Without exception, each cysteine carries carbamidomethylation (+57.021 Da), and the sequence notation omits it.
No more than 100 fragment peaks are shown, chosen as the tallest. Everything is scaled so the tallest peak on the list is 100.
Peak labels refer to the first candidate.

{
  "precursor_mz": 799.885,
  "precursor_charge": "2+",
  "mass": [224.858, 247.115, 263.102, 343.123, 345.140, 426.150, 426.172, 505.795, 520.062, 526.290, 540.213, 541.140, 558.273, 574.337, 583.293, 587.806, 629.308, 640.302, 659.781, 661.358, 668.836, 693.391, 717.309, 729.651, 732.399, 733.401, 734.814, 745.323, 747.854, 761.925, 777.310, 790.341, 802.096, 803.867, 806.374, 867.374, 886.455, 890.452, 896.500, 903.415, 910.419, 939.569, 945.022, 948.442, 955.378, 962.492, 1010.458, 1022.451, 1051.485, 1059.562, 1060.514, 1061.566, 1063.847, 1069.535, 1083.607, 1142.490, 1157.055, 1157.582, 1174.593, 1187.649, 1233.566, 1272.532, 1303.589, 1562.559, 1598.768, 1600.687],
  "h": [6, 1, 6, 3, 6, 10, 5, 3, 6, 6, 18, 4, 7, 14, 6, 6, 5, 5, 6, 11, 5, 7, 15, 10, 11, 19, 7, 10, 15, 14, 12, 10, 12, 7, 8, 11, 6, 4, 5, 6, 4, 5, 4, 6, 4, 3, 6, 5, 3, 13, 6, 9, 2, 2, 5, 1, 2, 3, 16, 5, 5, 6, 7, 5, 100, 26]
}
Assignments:
263.10 b2
426.17 b3
540.21 b4
574.34 y4
661.36 y5
668.84 y11(2+)
732.40 y6
867.37 b7
962.49 y8
1059.56 y9
1598.77 p
Peptide: DFYNPMVASGQK[hydroxyisobutyryl]R - probable, 85% / anything else - unlikely, 15%
Modified residues: hydroxyisobutyrylation on K12
Elemental formula: C70H107N19O22S
Monoisotopic mass: 1597.7559 Da
Backbone bonds with an ion: 7 of 12
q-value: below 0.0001
Protein's organism: Mus musculus
Precursor neutral mass: 1597.755 Da
Stretches of unproven order: D1-F2, M6-V7, G10-R13

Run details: organism=Mus musculus. Sample details: material: kidney. Proteolytic enzyme: trypsin. Which instrument? timsTOF Pro. Where isotope peaks gave a fragment's charge, it was converted to its singly charged m/z.